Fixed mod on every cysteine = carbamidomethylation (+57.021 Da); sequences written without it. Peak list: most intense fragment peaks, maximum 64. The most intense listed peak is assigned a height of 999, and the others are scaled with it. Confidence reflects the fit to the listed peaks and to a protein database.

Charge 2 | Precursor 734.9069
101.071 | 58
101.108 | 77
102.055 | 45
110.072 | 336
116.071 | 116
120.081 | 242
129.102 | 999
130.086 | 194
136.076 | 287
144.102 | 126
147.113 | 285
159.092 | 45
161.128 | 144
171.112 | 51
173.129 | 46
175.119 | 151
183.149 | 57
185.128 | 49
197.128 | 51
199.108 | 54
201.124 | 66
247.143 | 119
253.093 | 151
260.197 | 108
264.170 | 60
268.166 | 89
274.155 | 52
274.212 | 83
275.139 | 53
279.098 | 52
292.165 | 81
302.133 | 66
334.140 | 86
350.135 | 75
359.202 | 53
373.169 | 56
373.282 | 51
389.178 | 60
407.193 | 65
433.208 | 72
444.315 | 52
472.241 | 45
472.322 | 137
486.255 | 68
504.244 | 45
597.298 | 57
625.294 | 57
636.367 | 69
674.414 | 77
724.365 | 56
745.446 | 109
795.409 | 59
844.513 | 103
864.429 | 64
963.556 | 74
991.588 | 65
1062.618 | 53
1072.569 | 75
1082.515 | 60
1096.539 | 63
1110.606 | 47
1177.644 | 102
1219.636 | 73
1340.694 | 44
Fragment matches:
y1 147.113
y2 260.197
y3 373.282
y4 444.315
y6 674.414
y7 745.446
y8 844.513
y9 991.588
y10 1062.618
y11 1177.644
y12 1340.694
b2 292.165
b3 407.193
b5 625.294
b6 724.365
b7 795.409
b10 1096.539
y1-18 129.102
y1-17 130.086
b2-18 274.155
b2-17 275.139
b3-18 389.178
b8-18 864.429
b8-17^2 433.208
b9-18^2 504.244
a1 101.108
a2 264.170
int. VA 171.112
int. AL 185.128
int. FV 247.143
int. YD 279.098
int. ASE[Methyl] 302.133
int. DAF 334.140
int. YDA 350.135
int. ASE[Methyl]A 373.169
imm F 120.081
imm Y 136.076
Matches:
1. KYDAFVASE[Methyl]ALIK (confidence 0.90)
Modified residues: methylation on E9
Calculated monoisotopic mass: 1467.7973 Da
Precursor mass error: +1.3 ppm
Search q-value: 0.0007
Protein match: Large ribosomal subunit protein uL1 (crp-74, Q7RZS0)
Position in protein: 106-118
Species: Neurospora crassa

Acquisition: Source species: Neurospora crassa. Sample conditions: strain: FGSC 2489; genotype: wild type; medium: Vogel's salts, pre-grown on 2% sucrose; treatment: glucomannodextrins; dose: 2 mM; time: 2 minute. Protease: trypsin. The mass spectrometer used for acquisition was Q Exactive.